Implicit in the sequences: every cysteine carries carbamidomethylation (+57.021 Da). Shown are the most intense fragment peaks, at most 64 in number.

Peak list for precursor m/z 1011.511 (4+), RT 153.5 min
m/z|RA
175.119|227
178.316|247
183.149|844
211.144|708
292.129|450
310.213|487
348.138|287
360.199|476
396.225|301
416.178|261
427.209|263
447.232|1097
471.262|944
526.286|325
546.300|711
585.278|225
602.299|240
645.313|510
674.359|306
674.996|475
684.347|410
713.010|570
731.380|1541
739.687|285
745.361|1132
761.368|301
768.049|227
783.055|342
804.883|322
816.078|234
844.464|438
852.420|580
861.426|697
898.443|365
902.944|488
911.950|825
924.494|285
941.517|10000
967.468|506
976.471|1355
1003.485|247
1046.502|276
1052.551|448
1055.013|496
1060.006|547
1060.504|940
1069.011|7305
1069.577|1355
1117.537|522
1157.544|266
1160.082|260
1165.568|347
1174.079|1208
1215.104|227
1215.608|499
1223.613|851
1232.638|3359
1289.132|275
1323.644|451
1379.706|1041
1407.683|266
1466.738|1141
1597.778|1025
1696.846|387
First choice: FAAHSAVVDMQHLNSLTEANPLVMSFYQPLGQVSGQR, probability 0.90
Intensity explained: 95% | Bonds covered: 28 of 36
Peaks accounted for: {"y1": 175.119, "y3": 360.199, "y4": 447.232, "y5": 546.300, "y6": 674.359, "y7": 731.380, "y8": 844.464, "y9": 941.517, "y9²⁺": 471.262, "y10": 1069.577, "y11": 1232.638, "y12": 1379.706, "y13": 1466.738, "y14": 1597.778, "y15": 1696.846, "b4": 427.209, "b6": 585.278, "b7": 684.347, "b9": 898.443, "b11": 1157.544, "b13": 1407.683, "b14²⁺": 761.368, "b15²⁺": 804.883, "b16²⁺": 861.426, "b17²⁺": 911.950, "b18²⁺": 976.471, "b19³⁺": 674.996, "b20²⁺": 1069.011, "b20³⁺": 713.010, "b21²⁺": 1117.537, "b21³⁺": 745.361, "b22²⁺": 1174.079, "b22³⁺": 783.055, "b23²⁺": 1223.613, "b23³⁺": 816.078, "b24²⁺": 1289.132, "y9-NH3": 924.494, "y10-NH3": 1052.551, "y10-H2O²⁺": 526.286, "y11-NH3": 1215.608, "b16-H2O²⁺": 852.420, "b17-H2O²⁺": 902.944, "b18-H2O²⁺": 967.468, "b19-NH3²⁺": 1003.485, "b20-H2O²⁺": 1060.006, "b20-NH3²⁺": 1060.504, "b22-NH3²⁺": 1165.568, "b23-NH3²⁺": 1215.104, "b25-H2O²⁺": 1323.644, "internal PL-CO": 183.149, "internal PL": 211.144, "internal YQ": 292.129, "internal PLV": 310.213, "internal ANPL": 396.225, "internal TEAN": 416.178}

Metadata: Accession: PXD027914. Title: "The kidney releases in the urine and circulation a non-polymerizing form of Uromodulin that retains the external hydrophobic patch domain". The sample: organism: Homo sapiens; method: Orbitrap Fusion Lumos, trypsin digest, EThcD. Cleavage enzyme: trypsin. Acquired with HCD fragmentation.